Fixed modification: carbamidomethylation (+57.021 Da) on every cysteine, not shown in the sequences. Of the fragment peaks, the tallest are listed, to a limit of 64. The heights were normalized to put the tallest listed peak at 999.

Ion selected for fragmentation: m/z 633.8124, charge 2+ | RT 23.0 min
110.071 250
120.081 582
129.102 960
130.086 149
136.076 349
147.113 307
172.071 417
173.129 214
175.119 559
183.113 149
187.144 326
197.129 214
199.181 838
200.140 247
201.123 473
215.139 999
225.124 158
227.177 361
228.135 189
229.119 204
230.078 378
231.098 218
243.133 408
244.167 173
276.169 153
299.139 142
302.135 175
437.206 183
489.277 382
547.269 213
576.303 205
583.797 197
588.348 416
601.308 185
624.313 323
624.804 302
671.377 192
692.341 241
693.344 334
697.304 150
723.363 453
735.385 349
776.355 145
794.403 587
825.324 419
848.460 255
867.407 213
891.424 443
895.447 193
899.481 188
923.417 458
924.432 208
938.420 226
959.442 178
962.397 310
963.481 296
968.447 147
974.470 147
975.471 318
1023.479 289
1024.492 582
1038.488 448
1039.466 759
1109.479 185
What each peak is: imm F (120.081), y1-H2O (129.102), y1-NH3 (130.086), y1 (147.113), a2 (215.139), b2-H2O (225.124), b2 (243.133), TEA internal (302.135), y5 (576.303), p-H2O²⁺ (624.804), y6 (723.363), y7 (794.403), y9 (1024.492)
Rank 1: ELTEAFTEAQK, probability 0.98
Molecular formula: C55H87N13O21
Calculated monoisotopic mass: 1265.6139 Da
Mass error: -2.9 ppm
Cleavages seen: 5 of 10
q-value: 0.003
Measured neutral mass: 1265.610 Da
Order not shown by the fragments: E1-L2, T3-E4, T7-Q10

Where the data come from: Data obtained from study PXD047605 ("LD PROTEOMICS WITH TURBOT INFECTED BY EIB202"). The analysed material came from Scophthalmus maximus. Conditions of this sample: material: liver lipid droplets; time: 48 hours post-injection; treatment: PBS injection (control). The protease used was trypsin. The mass spectrometer used was Q Exactive HF, with HCD as the fragmentation method.